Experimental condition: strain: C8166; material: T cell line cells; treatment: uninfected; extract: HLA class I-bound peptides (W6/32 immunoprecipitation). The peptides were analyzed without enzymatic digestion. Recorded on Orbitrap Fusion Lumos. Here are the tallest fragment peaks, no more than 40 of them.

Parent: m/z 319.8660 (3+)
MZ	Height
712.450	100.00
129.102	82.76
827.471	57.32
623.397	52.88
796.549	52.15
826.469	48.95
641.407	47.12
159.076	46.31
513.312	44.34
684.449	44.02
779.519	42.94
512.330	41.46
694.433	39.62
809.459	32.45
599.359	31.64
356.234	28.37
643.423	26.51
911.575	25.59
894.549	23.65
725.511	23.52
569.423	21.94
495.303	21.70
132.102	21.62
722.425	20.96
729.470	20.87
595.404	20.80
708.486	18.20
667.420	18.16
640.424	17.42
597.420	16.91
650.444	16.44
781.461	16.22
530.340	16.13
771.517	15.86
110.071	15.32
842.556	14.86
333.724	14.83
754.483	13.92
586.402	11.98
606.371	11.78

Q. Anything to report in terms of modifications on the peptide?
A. No, nothing to report.

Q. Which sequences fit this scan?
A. DAKKRINL 0.98

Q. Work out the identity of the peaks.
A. 132.102 (y1), 643.423 (y5), 771.517 (y6), 842.556 (y7), 599.359 (b5), 712.450 (b6), 694.433 (b6-H2O), 809.459 (b7-NH3), 159.076 (a2), 684.449 (a6), 512.330 (KRIN internal)

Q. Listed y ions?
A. y1, y5, y6 and y7.

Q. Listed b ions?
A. b5 and b6.

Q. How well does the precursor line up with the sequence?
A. Expected m/z 319.8662; deviation -0.6 ppm.